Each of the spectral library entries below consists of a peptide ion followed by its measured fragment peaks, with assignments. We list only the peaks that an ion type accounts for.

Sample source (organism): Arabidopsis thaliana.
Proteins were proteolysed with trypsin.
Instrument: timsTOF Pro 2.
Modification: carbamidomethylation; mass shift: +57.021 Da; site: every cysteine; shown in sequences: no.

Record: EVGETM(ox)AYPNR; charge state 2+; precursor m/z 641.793
386.215, 38% y(3)
415.180, 6% b(4)
434.704, 10% y(7)(2+)
516.234, 9% b(5)
531.265, 5% y(4)-H2O
549.276, 48% y(4)
609.791, 5% precursor-CH4SO(2+)
620.310, 47% y(5)
633.274, 9% precursor-NH3(2+)
645.249, 13% b(6)-H2O
716.287, 17% b(7)-H2O
767.348, 29% y(6)
868.397, 36% y(7)
879.344, 23% b(8)-H2O
897.362, 13% b(8)
990.460, 12% y(9)-CH4SO
1054.460, 28% y(9)
1282.573, 100% precursor
Match probability: 99%

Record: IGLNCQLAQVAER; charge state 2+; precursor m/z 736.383
284.200, 11% b(3)
337.185, 14% y(6)(2+)
375.200, 43% y(3)
445.187, 12% internal GLNC
537.774, 11% y(9)(2+)
541.251, 11% b(5)-NH3
558.270, 7% b(5)
602.325, 24% y(5)
669.302, 32% b(6)-NH3
673.365, 100% y(6)
727.386, 8% precursor-H2O(2+)
786.451, 97% y(7)
914.506, 16% y(8)
998.512, 15% b(9)
1074.535, 30% y(9)
1188.581, 19% y(10)
1189.577, 26% y(10) 13C
Match probability: 99%